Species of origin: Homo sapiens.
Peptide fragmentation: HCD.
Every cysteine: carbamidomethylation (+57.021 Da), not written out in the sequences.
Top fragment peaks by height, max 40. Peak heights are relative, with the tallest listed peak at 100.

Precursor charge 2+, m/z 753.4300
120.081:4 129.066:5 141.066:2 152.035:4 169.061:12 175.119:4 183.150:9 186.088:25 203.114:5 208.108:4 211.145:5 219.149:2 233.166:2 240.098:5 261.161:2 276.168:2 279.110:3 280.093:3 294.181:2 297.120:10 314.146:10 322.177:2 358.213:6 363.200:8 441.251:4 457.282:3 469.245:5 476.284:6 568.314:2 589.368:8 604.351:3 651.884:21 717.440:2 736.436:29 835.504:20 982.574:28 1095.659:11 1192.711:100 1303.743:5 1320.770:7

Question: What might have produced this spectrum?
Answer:
* GQQPIFVFLLSTR, 99%

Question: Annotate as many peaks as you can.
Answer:
mz,ion
175.12,y1
276.17,y2
363.20,y3
476.28,y4
589.37,y5
736.44,y6
835.50,y7
982.57,y8
1095.66,y9
1192.71,y10
1320.77,y11
186.09,b2
314.15,b3
1303.74,y11-NH3
651.88,y11-H2O 2+
169.06,b2-NH3
297.12,b3-NH3
183.15,PI-CO internal
211.15,PI internal
233.17,IF-CO internal
261.16,IF internal
358.21,PIF internal
457.28,PIFV internal
604.35,PIFVF internal
120.08,imm. F

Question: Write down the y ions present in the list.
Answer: y1, y2, y3, y4, y5, y6, y7, y8, y9, y10 and y11.